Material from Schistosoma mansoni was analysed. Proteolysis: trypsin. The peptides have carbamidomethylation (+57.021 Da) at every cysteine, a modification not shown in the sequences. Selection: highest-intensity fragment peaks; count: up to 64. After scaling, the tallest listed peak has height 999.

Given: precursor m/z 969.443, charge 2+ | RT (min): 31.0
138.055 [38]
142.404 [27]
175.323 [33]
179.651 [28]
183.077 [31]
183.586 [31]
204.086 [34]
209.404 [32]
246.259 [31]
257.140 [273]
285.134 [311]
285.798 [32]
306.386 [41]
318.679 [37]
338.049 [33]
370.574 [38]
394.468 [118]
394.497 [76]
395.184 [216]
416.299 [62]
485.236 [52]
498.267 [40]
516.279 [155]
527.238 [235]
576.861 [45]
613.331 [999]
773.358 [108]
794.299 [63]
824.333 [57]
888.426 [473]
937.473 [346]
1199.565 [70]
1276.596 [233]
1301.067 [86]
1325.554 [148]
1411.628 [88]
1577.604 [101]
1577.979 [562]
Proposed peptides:
- HFQNPDTEPVCPPGSQK (90%)
PTMs: only the fixed ones | Chemical formula: C83H124N24O28S | Intensity explained: 50% | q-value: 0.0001 | Species: Schistosoma mansoni | Observed mass: 1936.871 Da | Residues whose order the peaks leave open: H1-F2, Q3-N4, P5-D6, T7-E8, P9-V10, P13-K17
Peak labels:
138.055 [38] = ?
142.404 [27] = ?
175.323 [33] = ?
179.651 [28] = ?
183.077 [31] = ?
183.586 [31] = ?
204.086 [34] = ?
209.404 [32] = ?
246.259 [31] = ?
257.140 [273] = a2
285.134 [311] = b2
285.798 [32] = ?
306.386 [41] = ?
318.679 [37] = ?
338.049 [33] = ?
370.574 [38] = ?
394.468 [118] = ?
394.497 [76] = ?
395.184 [216] = b3-H2O
416.299 [62] = ?
485.236 [52] = y9++
498.267 [40] = y5-H2O
516.279 [155] = y5
527.238 [235] = b4
576.861 [45] = ?
613.331 [999] = y6
773.358 [108] = y7
794.299 [63] = ?
824.333 [57] = ?
888.426 [473] = ?
937.473 [346] = ?
1199.565 [70] = y11
1276.596 [233] = ?
1301.067 [86] = ?
1325.554 [148] = b11
1411.628 [88] = y13
1577.604 [101] = ?
1577.979 [562] = ?